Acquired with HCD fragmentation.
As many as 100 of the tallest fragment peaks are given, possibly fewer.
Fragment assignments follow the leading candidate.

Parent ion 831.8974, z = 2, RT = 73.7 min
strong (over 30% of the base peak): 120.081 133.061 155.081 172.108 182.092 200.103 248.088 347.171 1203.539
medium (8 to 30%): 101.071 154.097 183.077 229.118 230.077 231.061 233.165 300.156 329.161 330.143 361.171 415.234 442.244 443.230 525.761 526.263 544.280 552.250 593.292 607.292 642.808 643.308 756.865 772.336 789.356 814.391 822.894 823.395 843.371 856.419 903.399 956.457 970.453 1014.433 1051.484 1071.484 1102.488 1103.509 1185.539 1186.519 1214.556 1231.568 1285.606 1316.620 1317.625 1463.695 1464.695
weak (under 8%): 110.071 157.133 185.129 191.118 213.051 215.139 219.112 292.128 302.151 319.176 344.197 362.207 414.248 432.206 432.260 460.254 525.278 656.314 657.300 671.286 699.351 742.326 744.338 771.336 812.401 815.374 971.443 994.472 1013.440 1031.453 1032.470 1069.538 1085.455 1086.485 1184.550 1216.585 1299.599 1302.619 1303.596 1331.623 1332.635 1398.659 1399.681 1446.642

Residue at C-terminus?
That is asparagine (N).

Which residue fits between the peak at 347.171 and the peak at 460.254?
The residue mass of leucine or isoleucine (L/I) is 113.084, which matches the gap of 113.083.

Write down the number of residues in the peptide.
Peptide length = 15 residues.

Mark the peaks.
{"133.061": "y1 +N", "248.088": "y2 +D", "361.171": "y3 +L", "432.206": "y4 +A", "789.356": "y7 +HGY", "903.399": "y8 +N", "1031.453": "y9 +Q", "1102.488": "y10 +A", "1203.539": "y11 +T", "1316.620": "y12 +I", "1463.695": "y13 +F", "200.103": "b2 +QA", "347.171": "b3 +F", "460.254": "b4 +I", "1302.619": "b12", "230.077": "y2-H2O", "231.061": "y2-NH3", "771.336": "y7-H2O", "1013.440": "y9-H2O", "1014.433": "y9-NH3", "1085.455": "y10-NH3", "1185.539": "y11-H2O", "1186.519": "y11-NH3", "1299.599": "y12-NH3", "182.092": "b2-H2O", "183.077": "b2-NH3", "329.161": "b3-H2O", "330.143": "b3-NH3", "442.244": "b4-H2O", "443.230": "b4-NH3", "544.280": "b5-NH3", "994.472": "b9-NH3", "1051.484": "b10-NH3", "525.761": "b10-H2O++", "1214.556": "b11-NH3", "607.292": "b11-H2O++", "1285.606": "b12-NH3", "642.808": "b12-H2O++", "643.308": "b12-NH3++", "699.351": "b13-H2O++", "756.865": "b14-H2O++", "101.071": "a1", "172.108": "a2", "319.176": "a3", "432.260": "a4", "822.894": "prec-H2O++", "157.133": "internal-AL-CO", "185.129": "internal-AL", "191.118": "internal-AF-CO", "215.139": "internal-IT", "219.112": "internal-AF", "229.118": "internal-LD", "292.128": "internal-GYA", "300.156": "internal-ALD", "344.197": "internal-FIT-H2O", "362.207": "internal-FIT", "110.071": "immonium H", "120.081": "immonium F", "823.395": "prec-H2O++ M+1", "1317.625": "y12 M+1", "1464.695": "y13 M+1"}

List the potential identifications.
QAFITAQNHGYALDN
ID confidence: 99%

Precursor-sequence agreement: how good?
Against the calculated m/z of 831.8972, the error is +0.3 ppm.

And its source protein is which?
Carbamoyl-phosphate synthase [ammonia], mitochondrial (CPS1, P31327), residues 329 to 343.

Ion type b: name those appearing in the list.
b2, b3, b4 and b12.